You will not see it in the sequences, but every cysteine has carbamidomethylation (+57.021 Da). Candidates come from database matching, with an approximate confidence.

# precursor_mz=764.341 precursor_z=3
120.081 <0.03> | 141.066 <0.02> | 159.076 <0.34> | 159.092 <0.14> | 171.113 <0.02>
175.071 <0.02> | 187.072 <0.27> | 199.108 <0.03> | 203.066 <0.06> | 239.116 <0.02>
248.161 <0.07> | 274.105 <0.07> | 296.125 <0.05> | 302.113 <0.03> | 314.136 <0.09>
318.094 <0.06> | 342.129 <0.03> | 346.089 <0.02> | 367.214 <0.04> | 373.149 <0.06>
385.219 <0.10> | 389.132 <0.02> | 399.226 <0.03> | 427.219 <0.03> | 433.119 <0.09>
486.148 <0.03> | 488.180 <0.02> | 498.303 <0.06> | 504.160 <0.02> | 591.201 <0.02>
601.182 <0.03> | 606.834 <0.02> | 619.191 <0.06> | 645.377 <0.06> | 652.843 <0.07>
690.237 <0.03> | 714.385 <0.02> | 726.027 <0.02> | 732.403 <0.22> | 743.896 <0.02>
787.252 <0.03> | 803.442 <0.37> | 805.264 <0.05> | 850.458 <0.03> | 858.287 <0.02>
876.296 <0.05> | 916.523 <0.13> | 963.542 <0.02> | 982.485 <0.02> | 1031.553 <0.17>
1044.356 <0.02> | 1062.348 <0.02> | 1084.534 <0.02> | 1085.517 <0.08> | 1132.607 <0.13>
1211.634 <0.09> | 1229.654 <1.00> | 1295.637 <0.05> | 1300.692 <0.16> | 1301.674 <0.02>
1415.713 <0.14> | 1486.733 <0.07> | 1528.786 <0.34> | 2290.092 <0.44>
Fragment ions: y(2) = 248.161; y(3) = 385.219; y(4) = 498.303; y(5) = 645.377; y(6) = 732.403; y(7) = 803.442; y(8) = 916.523; y(9) = 1031.553; y(10) = 1132.607; y(11) = 1229.654; y(12) = 1300.692; y(13) = 1415.713; y(14) = 1486.733; b(2) = 187.072; b(3) = 274.105; b(4) = 389.132; b(5) = 504.160; b(6) = 619.191; b(7) = 805.264; b(8) = 876.296; b(10) = 1062.348; y(3)-18 = 367.214; y(6)-18 = 714.385; y(11)-18 = 1211.634; b(5)-18 = 486.148; b(6)-18 = 601.182; b(7)-18 = 787.252; b(8)-18 = 858.287; b(10)-18 = 1044.356; a(2) = 159.076; int. PT-28 = 171.113; int. SD-28 = 175.071; int. PT = 199.108; int. SD = 203.066; int. HT = 239.116; int. PTD-18 = 296.125; int. DW = 302.113; int. PTD = 314.136; int. SDD = 318.094; int. DDD = 346.089; int. DWA = 373.149; int. PTDI = 427.219; int. SDDD = 433.119; int. DDWA = 488.180; F immonium = 120.081; W immonium = 159.092
Best candidate: DASDDDWADAPTDIASFLHTK
Match confidence: confident
Chemical formula: C99H143N25O38 | Theoretical neutral mass: 2290.0026 Da | Matched intensity: 78% | Protein match: LOW QUALITY PROTEIN: uncharacterized protein LOC113505486 (LOC113505486, A0A7E5WT54) | Residues the ladder does not order: D1-A2, T20-K21

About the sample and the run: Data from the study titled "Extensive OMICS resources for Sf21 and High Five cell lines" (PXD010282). The study's record names Spodoptera frugiperda and Trichoplusia ni. Digestion was done with trypsin. Where isotope peaks gave a fragment's charge, it was converted to its singly charged m/z.